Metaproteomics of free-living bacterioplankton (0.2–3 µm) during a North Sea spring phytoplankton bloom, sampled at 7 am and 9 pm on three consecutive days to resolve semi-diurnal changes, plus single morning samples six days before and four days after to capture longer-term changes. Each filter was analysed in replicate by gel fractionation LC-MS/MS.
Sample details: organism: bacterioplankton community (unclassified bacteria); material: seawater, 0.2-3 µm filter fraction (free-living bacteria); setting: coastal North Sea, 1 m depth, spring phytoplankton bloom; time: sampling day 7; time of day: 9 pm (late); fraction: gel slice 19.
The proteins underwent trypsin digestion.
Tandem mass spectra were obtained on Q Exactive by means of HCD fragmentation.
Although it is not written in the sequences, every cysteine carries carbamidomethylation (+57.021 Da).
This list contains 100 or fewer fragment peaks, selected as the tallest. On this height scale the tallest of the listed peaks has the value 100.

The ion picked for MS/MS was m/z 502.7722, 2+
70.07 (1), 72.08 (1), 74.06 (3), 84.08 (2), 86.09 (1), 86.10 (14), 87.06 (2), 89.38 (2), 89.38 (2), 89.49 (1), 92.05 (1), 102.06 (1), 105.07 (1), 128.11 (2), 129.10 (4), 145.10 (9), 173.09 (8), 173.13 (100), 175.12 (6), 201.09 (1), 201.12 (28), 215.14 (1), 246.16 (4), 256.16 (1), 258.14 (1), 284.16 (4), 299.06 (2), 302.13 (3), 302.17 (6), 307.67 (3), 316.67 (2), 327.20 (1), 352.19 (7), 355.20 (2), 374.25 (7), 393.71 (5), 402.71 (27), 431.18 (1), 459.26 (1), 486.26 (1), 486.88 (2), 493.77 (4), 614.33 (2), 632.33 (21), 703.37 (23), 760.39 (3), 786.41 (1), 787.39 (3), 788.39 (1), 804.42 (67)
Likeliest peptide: SITAEEKAR - high
Molecular formula: C41H73N13O16; Calculated mass: 1003.5298 Da; Share of listed intensity explained: 92%; Observed mass: 1003.530 Da
Ion assignments:
173.13  a2
804.42  y7
201.12  b2
402.71  y7^2
703.37  y6
632.33  y5
86.10  Imm-L/I
145.10  internal TA-CO
173.09  internal TA
374.25  y3
352.19  y6^2
175.12  y1
302.17  b3
393.71  y7-H2O^2
284.16  b3-H2O
493.77  precursor-H2O^2
246.16  y2
307.67  y5-H2O^2
74.06  Imm-T
302.13  internal TAE
787.39  y7-NH3
316.67  y5^2
84.08  Imm-K-NH3
614.33  y5-H2O
355.20  b4-H2O
786.41  y7-H2O
459.26  y8^2
201.09  internal AE
215.14  internal IT
102.06  Imm-E
258.14  internal EK
431.18  internal TAEE